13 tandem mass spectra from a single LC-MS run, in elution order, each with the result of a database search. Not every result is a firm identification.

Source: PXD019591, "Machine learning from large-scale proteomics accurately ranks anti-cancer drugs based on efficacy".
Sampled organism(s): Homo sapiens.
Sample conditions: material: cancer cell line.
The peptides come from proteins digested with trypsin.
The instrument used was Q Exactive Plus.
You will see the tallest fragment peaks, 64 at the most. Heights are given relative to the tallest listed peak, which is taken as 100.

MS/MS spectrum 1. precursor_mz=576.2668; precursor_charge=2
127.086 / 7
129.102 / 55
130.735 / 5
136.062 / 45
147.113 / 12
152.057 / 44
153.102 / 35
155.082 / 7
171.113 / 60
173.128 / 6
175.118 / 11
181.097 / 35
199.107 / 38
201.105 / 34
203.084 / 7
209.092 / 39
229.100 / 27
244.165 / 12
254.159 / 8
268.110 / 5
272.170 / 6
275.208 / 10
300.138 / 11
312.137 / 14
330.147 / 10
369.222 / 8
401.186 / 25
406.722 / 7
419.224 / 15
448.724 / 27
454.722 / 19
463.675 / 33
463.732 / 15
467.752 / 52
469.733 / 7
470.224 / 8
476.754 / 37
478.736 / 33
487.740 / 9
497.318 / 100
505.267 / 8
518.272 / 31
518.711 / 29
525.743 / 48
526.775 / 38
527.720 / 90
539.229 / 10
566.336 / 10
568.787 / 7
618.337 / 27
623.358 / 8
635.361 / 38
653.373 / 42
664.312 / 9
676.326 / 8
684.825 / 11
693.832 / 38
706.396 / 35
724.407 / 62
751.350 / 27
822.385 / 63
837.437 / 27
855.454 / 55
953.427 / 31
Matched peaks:
147.113  y1 +K
244.165  y2 +P
497.318  y4 +PR
664.312  y5 +S[Phospho]
751.350  y6 +S
822.385  y7 +A
953.427  y8 +M
525.743  y9++ +P
199.107  b2 +TP
330.147  b3 +M
401.186  b4 +A
129.102  y1-H2O
566.336  y5-H3PO4
653.373  y6-H3PO4
724.407  y7-H3PO4
855.454  y8-H3PO4
476.754  y9-H3PO4++
181.097  b2-H2O
312.137  b3-H2O
171.113  a2
201.105  internal PM-CO
203.084  internal MA
229.100  internal PM
254.159  internal PR
300.138  internal PMA
Top hit: TPMASS[Phospho]PRPK - confident, 99%

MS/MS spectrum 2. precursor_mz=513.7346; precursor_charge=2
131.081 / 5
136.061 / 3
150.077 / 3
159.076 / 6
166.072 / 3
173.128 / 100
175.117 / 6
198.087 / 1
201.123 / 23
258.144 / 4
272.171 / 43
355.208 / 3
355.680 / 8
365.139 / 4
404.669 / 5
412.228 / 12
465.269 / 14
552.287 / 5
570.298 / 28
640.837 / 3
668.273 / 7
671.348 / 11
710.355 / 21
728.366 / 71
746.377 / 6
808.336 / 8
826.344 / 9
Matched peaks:
175.117  y1 +R
272.171  y2 +P
668.273  y6
826.344  y8 +GT
201.123  b2 +SL
258.144  b3 +G
412.228  y4-H3PO4
671.348  y7-H3PO4
728.366  y8-H3PO4
808.336  y8-H2O
404.669  y8-H2O++
173.128  a2
131.081  internal GT-CO
159.076  internal GT
Top hit: SLGTGTAS[Phospho]PR - confident, 98%

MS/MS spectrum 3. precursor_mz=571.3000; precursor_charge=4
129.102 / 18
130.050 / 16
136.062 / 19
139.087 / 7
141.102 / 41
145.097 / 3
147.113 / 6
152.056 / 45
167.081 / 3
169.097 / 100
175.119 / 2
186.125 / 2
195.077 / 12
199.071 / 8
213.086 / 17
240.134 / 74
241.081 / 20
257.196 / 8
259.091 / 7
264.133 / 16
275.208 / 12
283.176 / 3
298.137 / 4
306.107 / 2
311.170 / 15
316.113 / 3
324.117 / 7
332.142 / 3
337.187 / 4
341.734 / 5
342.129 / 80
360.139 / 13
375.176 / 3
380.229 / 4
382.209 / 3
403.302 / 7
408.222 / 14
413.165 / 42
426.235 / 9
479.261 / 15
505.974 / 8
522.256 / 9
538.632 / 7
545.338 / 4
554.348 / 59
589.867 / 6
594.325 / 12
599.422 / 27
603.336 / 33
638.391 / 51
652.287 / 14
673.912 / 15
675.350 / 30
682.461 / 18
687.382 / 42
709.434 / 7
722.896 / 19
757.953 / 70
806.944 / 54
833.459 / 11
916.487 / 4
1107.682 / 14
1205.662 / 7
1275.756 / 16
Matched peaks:
147.113  y1 +K
275.208  y2 +K
380.229  y6++
757.953  y13++
259.091  b2 +EE
129.102  y1-H2O
257.196  y2-H2O
241.081  b2-H2O
Top hit: EELNNS[Phospho]LKATTQILEELKK isolated at M+1 - unlikely, 20% or EELNNSLKATT[Phospho]QILEELKK isolated at M+1 - unlikely, 5% or EELNNSLKAT[Phospho]TQILEELKK isolated at M+1 - unlikely, 5%

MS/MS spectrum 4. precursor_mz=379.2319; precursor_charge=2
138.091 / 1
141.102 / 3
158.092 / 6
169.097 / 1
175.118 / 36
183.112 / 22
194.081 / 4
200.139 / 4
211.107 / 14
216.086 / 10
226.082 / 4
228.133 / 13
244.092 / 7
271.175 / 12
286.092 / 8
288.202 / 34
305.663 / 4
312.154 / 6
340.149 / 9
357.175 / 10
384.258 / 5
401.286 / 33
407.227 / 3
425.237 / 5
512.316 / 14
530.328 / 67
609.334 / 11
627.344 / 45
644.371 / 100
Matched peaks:
288.202  y2 +RI
401.286  y3 +L
530.328  y4 +E
644.371  y6 +GG
228.133  b3 +IGG
357.175  b4 +E
271.175  y2-NH3
384.258  y3-NH3
512.316  y4-H2O
627.344  y6-NH3
609.334  b6-NH3
200.139  a3
226.082  internal GGE-H2O
244.092  internal GGE
Top hit: IGGELRI - likely, 80% or AGDLLLR - unlikely, 5%

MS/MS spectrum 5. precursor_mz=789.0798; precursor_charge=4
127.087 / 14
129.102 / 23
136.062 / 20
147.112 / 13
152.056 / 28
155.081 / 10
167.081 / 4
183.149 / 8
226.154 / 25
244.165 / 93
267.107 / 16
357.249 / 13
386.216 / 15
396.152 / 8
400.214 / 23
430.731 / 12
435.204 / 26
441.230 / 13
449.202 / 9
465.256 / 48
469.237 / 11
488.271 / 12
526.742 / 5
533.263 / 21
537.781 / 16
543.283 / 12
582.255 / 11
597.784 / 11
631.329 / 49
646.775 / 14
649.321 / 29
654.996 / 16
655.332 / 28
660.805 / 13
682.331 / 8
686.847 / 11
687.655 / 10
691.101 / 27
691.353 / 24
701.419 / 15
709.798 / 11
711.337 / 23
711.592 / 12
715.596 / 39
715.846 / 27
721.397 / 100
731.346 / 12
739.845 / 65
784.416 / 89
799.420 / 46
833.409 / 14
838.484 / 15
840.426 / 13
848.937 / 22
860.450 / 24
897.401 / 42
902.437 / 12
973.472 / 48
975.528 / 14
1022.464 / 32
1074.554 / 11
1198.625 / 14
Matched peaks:
147.112  y1 +K
244.165  y2 +P
357.249  y3 +L
701.419  y7
838.484  y8 +H
975.528  y9 +H
488.271  y9++
721.397  y13++
833.409  y15++ +GS[Phospho]
155.081  b2 +GP
465.256  b5 +GPR
897.401  b9
449.202  b9++
129.102  y1-H2O
226.154  y2-H2O
784.416  y15-H3PO4++
848.937  y16-H3PO4++
631.329  b7-H3PO4
799.420  b9-H3PO4
400.214  b9-H3PO4++
127.087  a2
Top hit: GPGPRPS[Phospho]PAS[Phospho]S[Phospho]QEGS[Phospho]PQLQHHSSGILPK - probable, 90%

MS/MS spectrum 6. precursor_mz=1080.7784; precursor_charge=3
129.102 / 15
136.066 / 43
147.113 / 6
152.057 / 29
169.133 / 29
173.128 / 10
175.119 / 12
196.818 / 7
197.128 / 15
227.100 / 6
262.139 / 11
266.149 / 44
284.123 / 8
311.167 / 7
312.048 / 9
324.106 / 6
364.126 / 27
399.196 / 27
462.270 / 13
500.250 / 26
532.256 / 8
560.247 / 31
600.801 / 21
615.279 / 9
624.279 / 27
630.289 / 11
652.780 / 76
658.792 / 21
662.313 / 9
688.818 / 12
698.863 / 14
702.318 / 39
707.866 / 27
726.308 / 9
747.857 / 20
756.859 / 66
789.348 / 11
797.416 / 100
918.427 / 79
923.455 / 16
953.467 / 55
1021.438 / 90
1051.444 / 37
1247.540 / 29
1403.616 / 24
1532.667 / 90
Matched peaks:
147.113  y1 +K
262.139  y2 +D
399.196  y3 +H
500.250  y4 +T
797.416  y7 +PSL
1051.444  y9 +S[Phospho]S
624.279  y11++ +PV
615.279  b6
702.318  b7 +S
789.348  b8 +S
129.102  y1-H2O
953.467  y9-H3PO4
658.792  y12-H3PO4++
756.859  y14-H3PO4++
1021.438  b10-H3PO4
1247.540  b12-H3PO4
652.780  b13-H3PO4++
1403.616  b14-H3PO4
1532.667  b15-H3PO4
173.128  a2
169.133  internal PV-CO
197.128  internal PV
227.100  internal PE
284.123  internal PEG
364.126  internal PVS[Phospho]
560.247  internal PVS[Phospho]PV
Top hit: SLGYHGSSYS[Phospho]PEGVEPVS[Phospho]PVS[Phospho]SPSLTHDK - confident, 98%

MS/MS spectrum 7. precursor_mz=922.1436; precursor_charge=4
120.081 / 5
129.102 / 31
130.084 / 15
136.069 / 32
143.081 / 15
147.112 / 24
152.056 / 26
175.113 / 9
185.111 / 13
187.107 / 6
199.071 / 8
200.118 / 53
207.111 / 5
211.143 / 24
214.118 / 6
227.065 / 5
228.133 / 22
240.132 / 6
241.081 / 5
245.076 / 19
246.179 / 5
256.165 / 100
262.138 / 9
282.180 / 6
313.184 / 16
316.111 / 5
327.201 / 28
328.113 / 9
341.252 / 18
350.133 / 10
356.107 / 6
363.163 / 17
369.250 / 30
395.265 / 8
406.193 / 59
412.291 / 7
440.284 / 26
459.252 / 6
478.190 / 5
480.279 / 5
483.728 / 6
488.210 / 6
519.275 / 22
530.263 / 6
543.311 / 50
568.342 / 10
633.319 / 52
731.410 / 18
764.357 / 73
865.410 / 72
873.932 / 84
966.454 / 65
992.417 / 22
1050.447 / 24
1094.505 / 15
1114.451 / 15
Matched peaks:
147.112  y1 +K
262.138  y2 +D
406.193  y4 +GS
519.275  y5 +I
633.319  y6 +N
143.081  b2 +AA
256.165  b3 +L
369.250  b4 +L
440.284  b5 +A
568.342  b6 +Q
731.410  b7 +Y
129.102  y1-H2O
130.084  y1-NH3
341.252  a4
412.291  a5
313.184  internal LAQ
316.111  internal DEA
350.133  internal YAD
363.163  internal AQY
478.190  internal QYAD
Top hit: AALLAQYADVTDEEDEADEKDDS[Phospho]GATTM[Oxidation]NIGSDK isolated at M+1 - unlikely, 25% or AALLAQYADVTDEEDEADEKDDSGAT[Phospho]TM[Oxidation]NIGSDK isolated at M+1 - unlikely, 25% or AALLAQYADVT[Phospho]DEEDEADEKDDSGATTM[Oxidation]NIGSDK isolated at M+1 - unlikely, 20% or AALLAQYADVTDEEDEADEKDDSGATT[Phospho]M[Oxidation]NIGSDK isolated at M+1 - unlikely, 10%

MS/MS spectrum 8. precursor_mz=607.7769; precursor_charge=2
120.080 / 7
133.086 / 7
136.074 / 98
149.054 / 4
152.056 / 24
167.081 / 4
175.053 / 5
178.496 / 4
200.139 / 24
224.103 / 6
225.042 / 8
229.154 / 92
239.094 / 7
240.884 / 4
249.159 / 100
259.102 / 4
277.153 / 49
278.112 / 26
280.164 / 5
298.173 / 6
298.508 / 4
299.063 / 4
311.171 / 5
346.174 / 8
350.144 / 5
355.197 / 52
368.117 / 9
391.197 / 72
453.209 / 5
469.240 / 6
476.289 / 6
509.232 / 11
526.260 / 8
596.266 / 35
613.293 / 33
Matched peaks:
229.154  y2 +PL
277.153  b2 +IY
391.197  b3 +N
298.173  y3-H3PO4
355.197  y4-H3PO4
469.240  y5-H3PO4
526.260  y6-H3PO4
613.293  y7-H3PO4
249.159  a2
259.102  internal SGN
278.112  internal YN
136.074  imm Y
Top hit: IYNISGNGS[Phospho]PL - unlikely, 35%

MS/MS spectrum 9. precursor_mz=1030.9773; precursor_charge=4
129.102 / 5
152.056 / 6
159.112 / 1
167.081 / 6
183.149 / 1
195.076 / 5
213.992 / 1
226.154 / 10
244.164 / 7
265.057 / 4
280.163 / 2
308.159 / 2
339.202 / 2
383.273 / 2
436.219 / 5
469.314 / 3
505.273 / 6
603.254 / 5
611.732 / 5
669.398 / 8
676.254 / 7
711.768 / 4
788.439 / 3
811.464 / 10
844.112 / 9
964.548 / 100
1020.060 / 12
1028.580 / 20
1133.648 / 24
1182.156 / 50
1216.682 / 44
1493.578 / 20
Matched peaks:
244.164  y2 +PK
469.314  y4 +PK
669.398  y6 +EA
964.548  y18++
1028.580  y19++ +Q
1133.648  y21++ +PL
844.112  y23+++ +PS[Phospho]
383.273  b3 +RLL
129.102  y1-H2O
226.154  y2-H2O
1020.060  y19-NH3++
1216.682  y23-H3PO4++
611.732  b10-H3PO4++
676.254  b11-H3PO4++
711.768  b12-H3PO4++
1493.578  b13-H3PO4
265.057  internal PS[Phospho]
339.202  internal PLQ
603.254  internal PS[Phospho]PLQ
Top hit: RLLEDS[Phospho]DS[Phospho]EDEAAPS[Phospho]PLQPALRPNPTAILDEAPKPK - likely, 80%

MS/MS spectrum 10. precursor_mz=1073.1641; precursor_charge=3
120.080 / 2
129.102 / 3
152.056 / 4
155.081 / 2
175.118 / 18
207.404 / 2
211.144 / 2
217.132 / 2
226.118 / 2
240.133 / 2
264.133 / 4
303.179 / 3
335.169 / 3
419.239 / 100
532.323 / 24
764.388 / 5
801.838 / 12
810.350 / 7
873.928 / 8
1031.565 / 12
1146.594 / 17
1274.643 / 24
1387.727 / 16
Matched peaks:
175.118  y1 +R
419.239  y3 +PF
532.323  y4 +I
1031.565  y9
1146.594  y10 +D
1274.643  y11 +Q
1387.727  y12 +I
155.081  b2 +PG
335.169  b4-H3PO4
764.388  b8-H3PO4
211.144  internal IP
120.080  imm F
Top hit: PGPT[Phospho]QTLSPN[Deamidated]GENNNDIIQDNNGTIIPFR - possible, 55% or PGPT[Phospho]QTLSPNGENN[Deamidated]NDIIQDNNGTIIPFR - unlikely, 10% or PGPT[Phospho]QTLSPNGEN[Deamidated]NNDIIQDNNGTIIPFR - unlikely, 10% or PGPT[Phospho]QTLSPNGENNN[Deamidated]DIIQDNNGTIIPFR - unlikely, 10%

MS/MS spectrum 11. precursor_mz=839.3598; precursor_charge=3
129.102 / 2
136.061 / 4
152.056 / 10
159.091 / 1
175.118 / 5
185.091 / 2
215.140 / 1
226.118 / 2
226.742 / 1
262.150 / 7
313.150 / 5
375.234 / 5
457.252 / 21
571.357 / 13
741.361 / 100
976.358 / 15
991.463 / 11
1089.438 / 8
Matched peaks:
175.118  y1 +R
262.150  y2 +S
375.234  y3 +L
571.357  y5 +PV
976.358  b8
1089.438  b9 +L
991.463  b9-H3PO4
Top hit: SRS[Phospho]GS[Phospho]IVELIAGGGSSC[Carbamidomethyl]S[Phospho]PVLSR - unlikely, 30% or S[Phospho]RS[Phospho]GSIVELIAGGGSSC[Carbamidomethyl]S[Phospho]PVLSR - unlikely, 15% or S[Phospho]RSGS[Phospho]IVELIAGGGSSC[Carbamidomethyl]S[Phospho]PVLSR - unlikely, 15% or SRS[Phospho]GS[Phospho]IVELIAGGGSS[Phospho]C[Carbamidomethyl]SPVLSR - unlikely, 5%

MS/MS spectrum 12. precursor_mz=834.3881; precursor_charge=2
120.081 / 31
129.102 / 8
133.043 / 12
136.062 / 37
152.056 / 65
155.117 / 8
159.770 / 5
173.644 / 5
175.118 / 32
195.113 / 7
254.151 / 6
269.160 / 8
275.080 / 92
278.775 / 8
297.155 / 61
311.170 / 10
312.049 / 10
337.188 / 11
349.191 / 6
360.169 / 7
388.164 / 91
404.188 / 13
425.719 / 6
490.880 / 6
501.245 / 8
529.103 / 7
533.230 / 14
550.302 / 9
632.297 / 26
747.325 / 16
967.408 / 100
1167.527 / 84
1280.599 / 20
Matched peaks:
175.118  y1 +R
404.188  y3 +ND
533.230  y4 +E
632.297  y5 +V
747.325  y6 +D
967.408  y8 +GY
1167.527  y10 +SL
1280.599  y11 +I
275.080  b2 +[Carbamyl]-AC[Carbamidomethyl]
388.164  b3 +L
501.245  b4 +I
360.169  a3
133.043  imm C(cam)
Top hit: [Carbamyl]-AC[Carbamidomethyl]LISLGYDVENDR - probable, 90%

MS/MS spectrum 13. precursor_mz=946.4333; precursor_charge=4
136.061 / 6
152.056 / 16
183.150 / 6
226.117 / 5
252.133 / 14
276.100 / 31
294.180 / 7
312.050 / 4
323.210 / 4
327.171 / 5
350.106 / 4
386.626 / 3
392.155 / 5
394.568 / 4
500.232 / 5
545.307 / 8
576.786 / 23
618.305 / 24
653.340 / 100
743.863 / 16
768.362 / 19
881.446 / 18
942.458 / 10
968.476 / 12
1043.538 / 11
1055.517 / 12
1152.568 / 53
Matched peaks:
653.340  y5
327.171  y5++
768.362  y6 +D
881.446  y7 +L
968.476  y8 +S
1055.517  y9 +S
1152.568  y10 +P
576.786  y10++
618.305  y11-H3PO4++
392.155  internal PLT[Phospho]
500.232  internal PSSLD
Top hit: ESQLAHIKDEPPPLS[Phospho]PAPLT[Phospho]PAT[Phospho]PSSLDPFFSR - unlikely, 20% or ES[Phospho]QLAHIKDEPPPLS[Phospho]PAPLTPAT[Phospho]PSSLDPFFSR - unlikely, 20% or ES[Phospho]QLAHIKDEPPPLSPAPLT[Phospho]PAT[Phospho]PSSLDPFFSR - unlikely, 10% or ES[Phospho]QLAHIKDEPPPLS[Phospho]PAPLT[Phospho]PATPSSLDPFFSR - unlikely, 5%